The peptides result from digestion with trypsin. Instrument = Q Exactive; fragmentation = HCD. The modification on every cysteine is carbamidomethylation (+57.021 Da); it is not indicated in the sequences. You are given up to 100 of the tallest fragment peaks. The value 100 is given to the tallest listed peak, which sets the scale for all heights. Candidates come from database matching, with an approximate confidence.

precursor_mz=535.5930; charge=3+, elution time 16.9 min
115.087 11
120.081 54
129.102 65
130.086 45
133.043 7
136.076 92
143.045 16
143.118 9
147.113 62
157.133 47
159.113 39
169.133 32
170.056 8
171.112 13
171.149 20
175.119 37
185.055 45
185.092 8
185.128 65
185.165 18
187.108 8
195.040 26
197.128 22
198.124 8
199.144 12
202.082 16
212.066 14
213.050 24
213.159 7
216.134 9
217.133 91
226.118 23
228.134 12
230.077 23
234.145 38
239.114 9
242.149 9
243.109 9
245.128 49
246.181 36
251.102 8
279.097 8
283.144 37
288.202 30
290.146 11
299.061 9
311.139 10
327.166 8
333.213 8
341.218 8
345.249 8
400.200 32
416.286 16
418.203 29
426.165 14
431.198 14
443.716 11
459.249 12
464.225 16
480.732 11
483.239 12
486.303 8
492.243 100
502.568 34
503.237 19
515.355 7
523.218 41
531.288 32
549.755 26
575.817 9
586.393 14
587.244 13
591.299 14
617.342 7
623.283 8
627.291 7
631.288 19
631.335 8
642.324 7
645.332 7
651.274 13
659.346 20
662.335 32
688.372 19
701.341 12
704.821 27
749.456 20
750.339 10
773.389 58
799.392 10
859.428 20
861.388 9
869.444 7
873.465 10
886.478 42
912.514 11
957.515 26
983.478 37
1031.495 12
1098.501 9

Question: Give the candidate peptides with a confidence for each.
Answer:
1. VPFYDPSHAEEVSK: firm, 99%

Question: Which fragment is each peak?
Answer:
120.081 → F immonium
129.102 → y1-18
130.086 → y1-17
136.076 → Y immonium
147.113 → y1
169.133 → a2
197.128 → b2
216.134 → y2-18
234.145 → y2
333.213 → y3
400.200 → y7(2+)
426.165 → int FYD
443.716 → y8(2+)
483.239 → y9-18(2+)
492.243 → y9(2+)
502.568 → y13(3+)
523.218 → int PFYD
549.755 → y10(2+)
591.299 → y5
631.288 → y11(2+)
651.274 → int PSHAEE
662.335 → y6
704.821 → y12(2+)
799.392 → y7
983.478 → y9
1098.501 → y10
Likely co-fragmented peptide: DNPQTHYYAVAVVK, charge 3, m/z 535.61; its peaks: b2 230.077, y2 246.181, y3 345.249, y4 416.286, y5 515.355, y6 586.393, y7 749.456, y8 912.514